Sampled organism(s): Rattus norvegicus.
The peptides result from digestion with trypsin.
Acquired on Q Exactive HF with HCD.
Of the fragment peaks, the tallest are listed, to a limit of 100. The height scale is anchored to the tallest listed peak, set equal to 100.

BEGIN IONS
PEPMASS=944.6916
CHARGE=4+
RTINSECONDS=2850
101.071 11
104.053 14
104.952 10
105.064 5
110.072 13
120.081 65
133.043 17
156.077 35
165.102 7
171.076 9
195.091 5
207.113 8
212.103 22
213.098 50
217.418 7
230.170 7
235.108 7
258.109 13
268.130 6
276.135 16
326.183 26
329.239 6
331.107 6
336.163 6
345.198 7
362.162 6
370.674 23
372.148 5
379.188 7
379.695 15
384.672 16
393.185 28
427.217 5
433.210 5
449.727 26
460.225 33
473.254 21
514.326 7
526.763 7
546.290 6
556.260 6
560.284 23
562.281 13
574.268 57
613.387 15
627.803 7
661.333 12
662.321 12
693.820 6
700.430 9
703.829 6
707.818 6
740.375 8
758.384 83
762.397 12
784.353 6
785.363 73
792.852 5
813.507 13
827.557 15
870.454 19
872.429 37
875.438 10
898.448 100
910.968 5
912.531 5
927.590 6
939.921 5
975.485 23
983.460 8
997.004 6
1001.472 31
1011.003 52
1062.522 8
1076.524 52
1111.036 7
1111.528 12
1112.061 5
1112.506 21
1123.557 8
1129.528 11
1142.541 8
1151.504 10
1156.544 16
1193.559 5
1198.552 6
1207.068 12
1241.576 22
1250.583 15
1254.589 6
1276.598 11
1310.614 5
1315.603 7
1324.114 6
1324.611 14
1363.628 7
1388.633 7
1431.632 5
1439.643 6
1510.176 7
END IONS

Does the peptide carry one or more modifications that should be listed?
Yes. To be listed: a TMT 6/10/11-plex tag on the N-terminus and carbamidomethylation on C18.

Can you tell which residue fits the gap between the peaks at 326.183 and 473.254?
gap=147.071; residue=phenylalanine (F); residue mass=147.068

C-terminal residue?
H, that is, histidine.

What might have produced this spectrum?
{"(+229.16)-DDNPNLPPFQRPEAEAMC(+57.02)TSFQENPTSFLGH": "confident, 99%"}

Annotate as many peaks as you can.
101.071 is immonium Q | 104.053 is immonium M | 110.072 is immonium H | 120.081 is immonium F | 133.043 is immonium C(cam) | 156.077 is y1 | 207.113 is SF-CO internal | 212.103 is NP internal | 213.098 is y2 | 230.170 is whole tag | 235.108 is SF internal | 258.109 is QE internal | 276.135 is FQ internal | 326.183 is y3 | 345.198 is b1 | 379.695 is y7++ | 433.210 is PTSF internal | 460.225 is b2 | 473.254 is y4 | 546.290 is PTSFL internal | 556.260 is b3-H2O | 560.284 is y5 | 574.268 is b3 | 661.333 is y6 | 740.375 is y7-H2O | 758.384 is y7 | 762.397 is b11++ | 785.363 is b5 | 870.454 is a6 | 872.429 is y8 | 875.438 is b13++ | 898.448 is b6 | 910.968 is b14++ | 975.485 is b15++ | 983.460 is y9-H2O | 1001.472 is y9 | 1011.003 is b16++ | 1076.524 is b17++ | 1111.528 is y10-H2O | 1112.506 is y10-NH3 | 1129.528 is y10 | 1156.544 is b18++ | 1198.552 is b19-NH3++ | 1207.068 is b19++ | 1241.576 is b20-H2O++ | 1250.583 is b20++ | 1276.598 is y11 | 1315.603 is b21-NH3++ | 1324.114 is b21++ | 1324.611 is b21++ iso1 | 1363.628 is y12 | 1439.643 is y25++

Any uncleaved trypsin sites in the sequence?
There are none.

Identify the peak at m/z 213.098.
The peak at m/z 213.098 is y2: the last 2 residues (GH), charge 1+.

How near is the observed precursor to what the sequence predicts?
Calculation gives m/z 944.6884, hence an error of +3.4 ppm.